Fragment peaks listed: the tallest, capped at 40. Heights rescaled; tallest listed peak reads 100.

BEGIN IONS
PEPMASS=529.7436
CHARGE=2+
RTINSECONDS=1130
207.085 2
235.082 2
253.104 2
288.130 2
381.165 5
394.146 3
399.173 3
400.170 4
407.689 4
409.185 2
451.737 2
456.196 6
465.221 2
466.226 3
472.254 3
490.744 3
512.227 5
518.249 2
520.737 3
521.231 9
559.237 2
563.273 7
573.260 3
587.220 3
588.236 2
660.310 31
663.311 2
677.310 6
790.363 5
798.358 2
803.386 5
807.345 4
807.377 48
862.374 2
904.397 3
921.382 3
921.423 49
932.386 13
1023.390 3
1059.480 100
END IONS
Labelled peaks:
- 235.082: b2-NH3
- 381.165: b3-H2O
- 399.173: b3
- 407.689: b7(2+)
- 456.196: b4
- 472.254: y4
- 520.737: prec-H2O(2+)
- 521.231: prec-NH3(2+)
- 660.310: y6
- 790.363: y7-NH3
- 807.377: y7
- 904.397: y8-NH3
- 921.423: y8
Assignment: HNFGMARPE
Confidence: 0.99
Formula: C45H67N15O13S | Error: -3.5 ppm | Matched intensity: 47% | Backbone bonds with an ion: 6 of 8 | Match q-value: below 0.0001 | Measured neutral mass: 1057.473 Da | Specificity: one end was not made by the enzyme

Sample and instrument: The origin of the sample is Caulobacter vibrioides NA1000. Conditions of this sample: strain: NA1000; medium: PYE. The digestion used trypsin. The instrument in this experiment was timsTOF Pro.